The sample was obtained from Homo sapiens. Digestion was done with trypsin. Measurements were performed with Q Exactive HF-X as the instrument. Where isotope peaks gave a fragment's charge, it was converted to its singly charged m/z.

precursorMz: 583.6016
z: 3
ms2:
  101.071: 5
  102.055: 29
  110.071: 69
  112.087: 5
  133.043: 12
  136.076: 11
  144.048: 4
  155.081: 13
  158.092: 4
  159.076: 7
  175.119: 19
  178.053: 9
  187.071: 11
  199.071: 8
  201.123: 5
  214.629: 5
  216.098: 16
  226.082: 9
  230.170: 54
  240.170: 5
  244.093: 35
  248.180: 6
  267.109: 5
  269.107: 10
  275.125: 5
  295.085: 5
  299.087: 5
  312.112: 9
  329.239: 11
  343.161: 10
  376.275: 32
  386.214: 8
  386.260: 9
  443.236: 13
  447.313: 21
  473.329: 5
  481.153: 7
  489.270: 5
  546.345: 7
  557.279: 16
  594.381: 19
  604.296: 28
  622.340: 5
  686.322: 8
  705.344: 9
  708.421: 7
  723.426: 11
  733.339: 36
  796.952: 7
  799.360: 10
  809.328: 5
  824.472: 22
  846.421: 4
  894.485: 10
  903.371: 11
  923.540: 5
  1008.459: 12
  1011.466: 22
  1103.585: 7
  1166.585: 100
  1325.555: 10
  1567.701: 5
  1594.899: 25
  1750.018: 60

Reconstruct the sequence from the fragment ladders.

The precursor has m/z 583.6016 and charge 3+, which gives a neutral mass of 1747.783 Da.

The y series goes from the C-terminus, and its starting value is water plus a proton (19.018):
y1 175.119: +156.101 = R
y(n) 386.214: +211.095 = a mass that would fit N + P
y(n) 443.236: +57.022 = G
y(n) 557.279: +114.043 = N
y(n) 686.322: +129.043 = E
y(n) 903.371: +217.049 = a mass that would fit C(+57.02) + G
MH+ - last y ion: 845.42 = residues not identified by this step

b fragments, read from the N-terminus, starting with one proton (1.007):
b1 329.239: +328.232 = V with the terminal +229.16
b2 489.270: +160.031 = C(+57.02)
b3 604.296: +115.026 = D
b4 733.339: +129.043 = E
b5 846.421: +113.082 = L/I

Result: (tmt)-VC(cam)DEL[217.049]ENG[211.095]R, incomplete where a mass is shown. Any L could be I.

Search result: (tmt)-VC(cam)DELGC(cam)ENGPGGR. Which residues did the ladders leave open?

Gap 217.049 -> GC(cam) (217.052)
Gap 211.095 -> PGG (211.096)
Whole peptide: calculated 1747.782 Da, measured 1747.783.

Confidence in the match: high, 99%
Assignments:
102.055 imm(E)
112.087 imm(R-17)
133.043 imm(C(cam))
158.092 y1-17
175.119 y1
230.170 cleaved tag
329.239 b1
386.214 y4
443.236 y5
489.270 b2
557.279 y6
604.296 b3
686.322 y7
705.344 a4
733.339 b4
846.421 b5
903.371 y9